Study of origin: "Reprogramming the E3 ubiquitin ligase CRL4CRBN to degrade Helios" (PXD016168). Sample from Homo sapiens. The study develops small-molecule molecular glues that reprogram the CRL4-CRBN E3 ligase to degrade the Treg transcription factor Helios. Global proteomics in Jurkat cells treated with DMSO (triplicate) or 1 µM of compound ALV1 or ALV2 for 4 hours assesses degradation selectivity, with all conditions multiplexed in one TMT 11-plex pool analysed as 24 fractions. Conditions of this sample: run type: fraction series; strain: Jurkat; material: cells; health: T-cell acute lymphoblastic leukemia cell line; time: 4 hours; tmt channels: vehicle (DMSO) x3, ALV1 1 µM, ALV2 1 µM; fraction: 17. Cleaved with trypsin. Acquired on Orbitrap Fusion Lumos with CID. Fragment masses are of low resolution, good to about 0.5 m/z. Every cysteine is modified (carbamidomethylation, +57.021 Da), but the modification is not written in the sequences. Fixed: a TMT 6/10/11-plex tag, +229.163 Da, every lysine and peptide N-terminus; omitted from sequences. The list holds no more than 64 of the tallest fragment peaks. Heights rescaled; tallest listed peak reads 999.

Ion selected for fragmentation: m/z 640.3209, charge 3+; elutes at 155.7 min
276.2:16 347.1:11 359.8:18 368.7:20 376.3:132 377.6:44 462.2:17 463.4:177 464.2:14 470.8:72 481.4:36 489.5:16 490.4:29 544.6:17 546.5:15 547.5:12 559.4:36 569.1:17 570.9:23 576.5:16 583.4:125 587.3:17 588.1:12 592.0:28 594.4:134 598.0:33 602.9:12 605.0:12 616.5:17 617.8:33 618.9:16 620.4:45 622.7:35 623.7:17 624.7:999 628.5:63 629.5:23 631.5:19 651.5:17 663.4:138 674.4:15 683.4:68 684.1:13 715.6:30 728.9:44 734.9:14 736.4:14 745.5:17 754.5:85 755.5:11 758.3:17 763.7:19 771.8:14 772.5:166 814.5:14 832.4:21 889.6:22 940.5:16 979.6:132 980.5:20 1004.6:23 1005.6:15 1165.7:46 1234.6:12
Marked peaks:
376.3 y1
463.4 y2
594.4 y3
754.5 y4
470.8 y5^2
559.4 b3
832.4 b6
979.6 b7
490.4 b7^2
1165.7 b8
583.4 b8^2
663.4 b9^2
728.9 b10^2
772.5 b11^2
481.4 b7-18^2
464.2 y2 M+1
755.5 y4 M+1
980.5 b7 M+1
Sequence: SIEADSFWCMSK
How sure: very high, 99%
Mass error: +2.0 ppm
Bonds covered: 7 of 11
Observed mass: 1917.941 Da
Order not fixed by the main ion series: S1-E3, A4-S6